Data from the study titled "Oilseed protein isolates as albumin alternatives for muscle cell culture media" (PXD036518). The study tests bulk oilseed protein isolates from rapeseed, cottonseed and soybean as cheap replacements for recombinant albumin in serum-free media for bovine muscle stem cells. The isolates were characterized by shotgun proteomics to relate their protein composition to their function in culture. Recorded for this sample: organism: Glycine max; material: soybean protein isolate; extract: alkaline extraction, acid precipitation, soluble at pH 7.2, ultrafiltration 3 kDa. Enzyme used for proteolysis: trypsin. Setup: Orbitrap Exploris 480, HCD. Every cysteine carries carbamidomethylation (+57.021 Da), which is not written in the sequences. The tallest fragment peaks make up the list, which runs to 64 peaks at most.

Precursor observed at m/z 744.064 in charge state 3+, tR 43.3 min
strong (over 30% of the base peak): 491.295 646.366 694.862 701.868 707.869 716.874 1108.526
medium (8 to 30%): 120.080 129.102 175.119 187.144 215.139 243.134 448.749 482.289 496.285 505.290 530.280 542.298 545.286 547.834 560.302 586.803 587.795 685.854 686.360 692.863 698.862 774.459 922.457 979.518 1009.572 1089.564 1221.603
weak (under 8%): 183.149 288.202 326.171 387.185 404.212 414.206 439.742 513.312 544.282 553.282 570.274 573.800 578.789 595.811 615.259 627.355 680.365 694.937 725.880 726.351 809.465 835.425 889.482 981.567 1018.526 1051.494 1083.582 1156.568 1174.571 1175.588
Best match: REQKPLGSIIGESFQGVQEK (0.99)
Modifications: none
Elemental formula: C97H160N28O32
Explained intensity: 23%
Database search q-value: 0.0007
Protein match: Seed biotin-containing protein SBP65 (GLYMA_06G283900, A0A0R0JWF4)
Protein positions: 643-662
Neutral mass: 2229.170 Da
Residues the ladder does not order: R1-Q3, P5-G7, F14-Q15, G16-V17, Q18-K20
Annotated peaks:
y10 1108.526
y11 1221.603
b4 542.298
y1-H2O 129.102
y8 922.457
b9-H2O++ 496.285
b9++ 505.290
immonium F 120.080
b8++ 448.749
b9 1009.572
y5 560.302
b3 414.206
y3 404.212
b7 809.465
y9 1051.494
b8-H2O++ 439.742
y3-NH3 387.185
y7 835.425